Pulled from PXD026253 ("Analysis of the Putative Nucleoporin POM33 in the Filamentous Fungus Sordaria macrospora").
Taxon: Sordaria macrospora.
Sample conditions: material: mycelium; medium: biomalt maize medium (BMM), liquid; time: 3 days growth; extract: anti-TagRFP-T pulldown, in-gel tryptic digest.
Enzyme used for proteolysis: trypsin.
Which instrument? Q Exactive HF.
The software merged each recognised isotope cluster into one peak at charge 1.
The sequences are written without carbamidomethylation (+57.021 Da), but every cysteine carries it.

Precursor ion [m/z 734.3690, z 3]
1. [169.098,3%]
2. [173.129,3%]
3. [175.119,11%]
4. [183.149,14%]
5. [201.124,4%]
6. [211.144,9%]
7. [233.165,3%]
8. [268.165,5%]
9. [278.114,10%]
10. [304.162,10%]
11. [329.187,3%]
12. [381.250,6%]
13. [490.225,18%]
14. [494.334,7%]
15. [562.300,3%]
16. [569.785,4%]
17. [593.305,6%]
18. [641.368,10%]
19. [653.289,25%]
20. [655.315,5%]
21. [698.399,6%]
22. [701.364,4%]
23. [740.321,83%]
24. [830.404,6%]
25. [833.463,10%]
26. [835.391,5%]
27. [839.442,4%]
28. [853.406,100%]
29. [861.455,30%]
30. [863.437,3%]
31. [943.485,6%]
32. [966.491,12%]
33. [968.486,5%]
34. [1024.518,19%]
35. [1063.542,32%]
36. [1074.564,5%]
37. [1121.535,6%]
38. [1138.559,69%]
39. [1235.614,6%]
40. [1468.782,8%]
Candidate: APVLLM(+15.99)GYYNPLLSYGEER, probability 0.98
Elemental formula: C101H153N23O30S; Precursor mass error: -1.0 ppm; Share of listed intensity explained: 89%; Backbone bonds with an ion: 15 of 18; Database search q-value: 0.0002; Organism: Sordaria macrospora; Residues whose order the peaks leave open: A1-P2, G7-Y8, G16-E17
What each peak is: 169.10: b(2), 173.13: internal-LS-CO, 175.12: y(1), 183.15: internal-PL-CO, 201.12: internal-LS, 211.14: internal-PL, 268.17: b(3), 278.11: internal-YN, 304.16: y(2), 381.25: b(4), 490.23: y(4), 494.33: b(5), 641.37: b(6), 653.29: y(5), 740.32: y(6), 833.46: a(8), 835.39: y(7)-H2O, 853.41: y(7), 861.46: b(8), 966.49: y(8), 1024.52: b(9), 1063.54: y(9), 1074.56: b(10)-CH4SO, 1121.54: b(10)-NH3, 1138.56: b(10), 1235.61: b(11)